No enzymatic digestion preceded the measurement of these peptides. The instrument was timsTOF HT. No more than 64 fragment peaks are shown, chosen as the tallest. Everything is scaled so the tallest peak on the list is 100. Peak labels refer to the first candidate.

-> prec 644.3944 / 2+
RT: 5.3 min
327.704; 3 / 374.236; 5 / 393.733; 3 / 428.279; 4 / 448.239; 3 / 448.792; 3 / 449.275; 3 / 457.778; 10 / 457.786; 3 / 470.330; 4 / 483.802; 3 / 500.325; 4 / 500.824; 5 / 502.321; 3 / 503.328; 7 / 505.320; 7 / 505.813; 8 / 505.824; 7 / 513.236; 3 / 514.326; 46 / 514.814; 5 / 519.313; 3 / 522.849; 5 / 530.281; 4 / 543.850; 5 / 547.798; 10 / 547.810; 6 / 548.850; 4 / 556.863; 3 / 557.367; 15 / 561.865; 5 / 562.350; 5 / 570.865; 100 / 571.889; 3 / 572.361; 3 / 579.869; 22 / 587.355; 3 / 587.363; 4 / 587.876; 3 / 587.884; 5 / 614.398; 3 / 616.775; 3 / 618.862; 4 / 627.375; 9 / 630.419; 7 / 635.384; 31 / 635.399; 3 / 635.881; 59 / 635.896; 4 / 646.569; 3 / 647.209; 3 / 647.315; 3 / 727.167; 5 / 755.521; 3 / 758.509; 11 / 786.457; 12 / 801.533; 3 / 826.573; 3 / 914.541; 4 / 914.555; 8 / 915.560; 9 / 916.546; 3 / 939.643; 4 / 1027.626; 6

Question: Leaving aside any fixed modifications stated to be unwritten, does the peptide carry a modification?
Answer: No, nothing to report.

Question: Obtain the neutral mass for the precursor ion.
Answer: 1286.774 Da, from (m/z − 1.00728) × 2.

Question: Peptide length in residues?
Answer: It contains 11 residues.

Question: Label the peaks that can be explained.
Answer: 502.321 y4+ | 630.419 y5+ | 758.509 y6+ | 543.850 y9++ | 587.363 y10++ | 786.457 b7+ | 393.733 b7++ | 914.555 b8+ | 457.778 b8++ | 1027.626 b9+ | 514.326 b9++ | 570.865 b10++ | 513.236 b5-NH3+ | 449.275 b8-NH3++ | 505.320 b9-H2O++ | 505.813 b9-NH3++ | 561.865 b10-H2O++ | 562.350 b10-NH3++ | 635.384 precursor-H2O++ | 635.881 precursor-NH3++ | 505.824 b9-H2O++ isotope | 915.560 b8+ isotope

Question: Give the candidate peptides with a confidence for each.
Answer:
  NSATRKKKLLE: 0.99

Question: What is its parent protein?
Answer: Spectrin alpha chain, non-erythrocytic 1 (Sptan1, P16546), residues 2071 to 2081.